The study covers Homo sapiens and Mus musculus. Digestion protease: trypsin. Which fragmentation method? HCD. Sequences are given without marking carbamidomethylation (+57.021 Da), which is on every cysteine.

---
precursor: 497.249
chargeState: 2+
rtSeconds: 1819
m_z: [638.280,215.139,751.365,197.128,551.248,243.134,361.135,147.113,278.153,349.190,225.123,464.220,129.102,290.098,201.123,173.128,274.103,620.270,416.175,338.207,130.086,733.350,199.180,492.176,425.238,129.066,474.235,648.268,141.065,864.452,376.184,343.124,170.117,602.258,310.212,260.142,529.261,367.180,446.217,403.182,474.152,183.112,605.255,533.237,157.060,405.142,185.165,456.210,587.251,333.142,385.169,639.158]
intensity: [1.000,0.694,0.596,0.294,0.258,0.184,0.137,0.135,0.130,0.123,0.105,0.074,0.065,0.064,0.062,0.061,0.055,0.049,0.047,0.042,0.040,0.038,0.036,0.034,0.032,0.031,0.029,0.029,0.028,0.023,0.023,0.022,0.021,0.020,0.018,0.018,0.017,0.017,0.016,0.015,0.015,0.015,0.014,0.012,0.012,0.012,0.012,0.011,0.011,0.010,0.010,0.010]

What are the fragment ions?
ion	m/z
y1	147.113
y2	278.153
y3	349.190
y4	464.220
y5	551.248
y6	638.280
y7	751.365
y7^2+	376.184
y8	864.452
b2	243.134
y1-18	129.102
y1-17	130.086
y2-18	260.142
y5-18	533.237
y6-18	620.270
y7-18	733.350
y7-18^2+	367.180
b2-18	225.123
b3-18	338.207
b4-18	425.238
a2	215.139
internal LS-28	173.128
internal LS-18	183.112
internal LS	201.123
internal SDA	274.103
internal SSD	290.098
internal SSDA	361.135
internal LSSD	403.182
internal SDAM	405.142

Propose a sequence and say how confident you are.
ELLSSDAMK
Est. probability: 0.99

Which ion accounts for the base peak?
m/z 638.280 is identified as y6, representing the last 6 residues (SSDAMK), charge 1+.